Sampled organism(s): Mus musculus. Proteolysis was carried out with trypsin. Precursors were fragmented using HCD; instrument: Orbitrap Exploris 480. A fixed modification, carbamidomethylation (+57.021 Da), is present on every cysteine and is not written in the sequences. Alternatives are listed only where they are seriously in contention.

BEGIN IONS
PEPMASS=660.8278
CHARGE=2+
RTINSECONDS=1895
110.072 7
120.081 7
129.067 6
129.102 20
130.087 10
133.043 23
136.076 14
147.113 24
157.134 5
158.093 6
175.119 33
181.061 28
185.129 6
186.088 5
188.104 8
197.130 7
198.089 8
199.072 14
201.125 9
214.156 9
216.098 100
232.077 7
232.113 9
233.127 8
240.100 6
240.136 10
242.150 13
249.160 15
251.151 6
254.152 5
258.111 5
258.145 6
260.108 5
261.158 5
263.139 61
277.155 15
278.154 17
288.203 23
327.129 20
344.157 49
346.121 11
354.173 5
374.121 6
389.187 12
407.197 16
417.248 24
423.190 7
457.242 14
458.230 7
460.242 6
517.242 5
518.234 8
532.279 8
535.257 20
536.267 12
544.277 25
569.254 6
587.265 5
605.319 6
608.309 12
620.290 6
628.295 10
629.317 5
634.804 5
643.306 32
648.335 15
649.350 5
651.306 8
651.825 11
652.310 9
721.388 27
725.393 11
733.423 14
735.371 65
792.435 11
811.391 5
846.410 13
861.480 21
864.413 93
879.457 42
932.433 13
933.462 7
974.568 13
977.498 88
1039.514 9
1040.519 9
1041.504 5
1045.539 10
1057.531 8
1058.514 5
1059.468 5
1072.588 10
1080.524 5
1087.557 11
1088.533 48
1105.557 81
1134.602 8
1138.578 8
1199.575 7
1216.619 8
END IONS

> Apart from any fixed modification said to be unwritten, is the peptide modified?
No reportable modification.

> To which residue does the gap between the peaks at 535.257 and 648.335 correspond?
Taking the difference yields 113.078, in agreement with leucine or isoleucine (L/I), residue mass 113.084.

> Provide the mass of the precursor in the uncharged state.
In daltons, 1319.641, from (m/z − 1.00728) × 2.

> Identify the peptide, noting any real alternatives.
SQQLESLQEMK 99%

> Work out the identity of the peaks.
129.10 [y(1)-H2O]; 130.09 [y(1)-NH3]; 147.11 [y(1)]; 188.10 [a(2)]; 198.09 [b(2)-H2O]; 199.07 [b(2)-NH3]; 201.13 [SL internal]; 214.16 [QL-CO internal]; 216.10 [b(2)]; 240.10 [QE-H2O internal]; 242.15 [QL internal]; 258.11 [QE internal]; 278.15 [y(2)]; 327.13 [b(3)-NH3]; 344.16 [b(3)]; 389.19 [y(3)-H2O]; 407.20 [y(3)]; 457.24 [b(4)]; 517.24 [y(4)-H2O]; 535.26 [y(4)]; 544.28 [y(9)-H2O++]; 569.25 [b(5)-NH3]; 608.31 [y(10)-H2O++]; 648.34 [y(5)]; 651.83 [parent-H2O++]; 652.31 [parent-NH3++]; 735.37 [y(6)]; 846.41 [y(7)-H2O]; 864.41 [y(7)]; 977.50 [y(8)]; 1088.53 [y(9)-NH3]; 1105.56 [y(9)]

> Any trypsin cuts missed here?
It has none.

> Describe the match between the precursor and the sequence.
Expected m/z 660.8268; deviation +1.5 ppm.